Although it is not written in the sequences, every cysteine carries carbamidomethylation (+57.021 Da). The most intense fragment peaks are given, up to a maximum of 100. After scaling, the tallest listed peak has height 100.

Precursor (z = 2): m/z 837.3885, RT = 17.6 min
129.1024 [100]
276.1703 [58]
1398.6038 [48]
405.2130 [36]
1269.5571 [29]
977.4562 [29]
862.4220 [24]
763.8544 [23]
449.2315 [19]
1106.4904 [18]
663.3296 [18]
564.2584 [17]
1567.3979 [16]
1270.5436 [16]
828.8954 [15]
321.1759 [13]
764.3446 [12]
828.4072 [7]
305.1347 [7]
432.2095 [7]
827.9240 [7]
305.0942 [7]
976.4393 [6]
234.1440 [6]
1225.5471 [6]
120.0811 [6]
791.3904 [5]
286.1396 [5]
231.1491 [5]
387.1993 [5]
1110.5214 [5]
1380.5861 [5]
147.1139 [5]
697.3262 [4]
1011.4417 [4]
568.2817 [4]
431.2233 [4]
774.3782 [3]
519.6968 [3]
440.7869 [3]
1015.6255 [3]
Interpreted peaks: y1 +K at 147.1139 | y2 +S at 234.1440 | y3 +S at 321.1759 | y4 +Q at 449.2315 | y5 +D at 564.2584 | y6 +V at 663.3296 | y7 +Q at 791.3904 | y8 +A at 862.4220 | y9 +D at 977.4562 | y10 +E at 1106.4904 | y11 +Y at 1269.5571 | y12 +E at 1398.6038 | y13^2 +K at 763.8544 | b2 +FK at 276.1703 | b3 +E at 405.2130 | b4 +Y at 568.2817 | b5 +E at 697.3262 | b8 +DAQ at 1011.4417 | b9 +V at 1110.5214 | b10 +D at 1225.5471 | b13^2 +QSS at 764.3446 | y1-18 at 129.1024 | y4-18 at 431.2233 | y4-17 at 432.2095 | y7-17 at 774.3782 | y12-18 at 1380.5861 | b3-18 at 387.1993 | imm F at 120.0811
Assignment: FKEYEDAQVDQSSK
Confidence: 0.99
Modifications: none
Bonds covered: 13 of 13
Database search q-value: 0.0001
From protein: Ubiquitin carboxyl-terminal hydrolase (PSYICH_LOCUS5605, A0A9P0CRN2)
Location: 363-376
Stretches of unproven order: none

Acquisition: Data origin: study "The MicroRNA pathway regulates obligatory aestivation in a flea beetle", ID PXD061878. This sample is of Psylliodes chrysocephalus origin. Recorded for this sample: material: whole body, adult females (pool of 4). The protease used was trypsin. The instrument in this experiment was Q Exactive; ions were fragmented by HCD.